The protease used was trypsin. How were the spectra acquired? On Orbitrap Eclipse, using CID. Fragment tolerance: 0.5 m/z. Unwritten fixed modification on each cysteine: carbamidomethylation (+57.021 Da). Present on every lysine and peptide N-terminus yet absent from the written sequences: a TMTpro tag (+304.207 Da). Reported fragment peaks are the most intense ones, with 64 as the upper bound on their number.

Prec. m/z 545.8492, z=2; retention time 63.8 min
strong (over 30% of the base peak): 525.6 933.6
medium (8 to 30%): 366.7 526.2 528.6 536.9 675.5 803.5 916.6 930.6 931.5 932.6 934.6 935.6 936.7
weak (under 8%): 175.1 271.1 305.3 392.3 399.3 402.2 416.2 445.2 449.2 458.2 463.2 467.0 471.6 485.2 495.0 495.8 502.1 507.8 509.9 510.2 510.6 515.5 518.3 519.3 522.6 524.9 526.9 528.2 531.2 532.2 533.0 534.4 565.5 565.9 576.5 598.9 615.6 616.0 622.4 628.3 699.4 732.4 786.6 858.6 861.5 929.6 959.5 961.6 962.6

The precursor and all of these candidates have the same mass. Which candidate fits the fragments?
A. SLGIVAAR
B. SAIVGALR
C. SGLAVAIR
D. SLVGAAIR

It is B, SAIVGALR.

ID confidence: very strong, 99%
Matched peaks: 803.5 is b6, 536.9 is parent-H2O 2+, 916.6 is b7, 675.5 is b4, 576.5 is b3, 699.4 is y7, 732.4 is b5, 515.5 is y5, 392.3 is b1, 175.1 is y1, 463.2 is b2, 399.3 is y4-NH3